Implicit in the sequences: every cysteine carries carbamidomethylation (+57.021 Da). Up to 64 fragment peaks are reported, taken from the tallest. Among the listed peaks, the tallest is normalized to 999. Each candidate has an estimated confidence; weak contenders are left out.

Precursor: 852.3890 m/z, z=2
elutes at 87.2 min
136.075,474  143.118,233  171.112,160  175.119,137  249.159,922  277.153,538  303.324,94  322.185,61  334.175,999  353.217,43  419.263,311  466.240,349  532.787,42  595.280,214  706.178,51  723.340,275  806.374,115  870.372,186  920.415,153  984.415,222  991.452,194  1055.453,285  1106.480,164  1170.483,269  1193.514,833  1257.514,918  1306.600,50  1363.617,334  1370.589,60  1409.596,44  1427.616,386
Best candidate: YLGISDANM[+15.9949]QEGSFR
Match probability: 99%
Precursor mass error: +0.8 ppm
Explained intensity: 94%
Bond coverage: 12 of 14
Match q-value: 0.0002
Source protein: Aspartyl/glutamyl-tRNA(Asn/Gln) amidotransferase subunit B (gatB, B9LA32)
Peak annotations:
m/z 175.12: y1
m/z 322.19: y2
m/z 466.24: y4
m/z 595.28: y5
m/z 723.34: y6
m/z 870.37: y7
m/z 984.42: y8
m/z 1055.45: y9
m/z 1170.48: y10
m/z 1257.51: y11
m/z 1370.59: y12
m/z 1427.62: y13
m/z 277.15: b2
m/z 334.18: b3
m/z 806.37: y7-CH4SO
m/z 920.42: y8-CH4SO
m/z 991.45: y9-CH4SO
m/z 1106.48: y10-CH4SO
m/z 1193.51: y11-CH4SO
m/z 1306.60: y12-CH4SO
m/z 1363.62: y13-CH4SO
m/z 1409.60: y13-H2O
m/z 249.16: a2
m/z 143.12: LG-CO internal
m/z 171.11: LG internal
m/z 136.08: imm Y

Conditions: The specimen is from Nautilia sp. PV-1. Cells lysed in Laemmli buffer with sonication and urea, SDS-PAGE gel bands trypsin-digested, peptides desalted on a precolumn and separated on a 75 µm nano column; label-free spectral counting on Q Exactive HF with nanoelectrospray. Cleavage enzyme: trypsin. Source instrument: Q Exactive HF.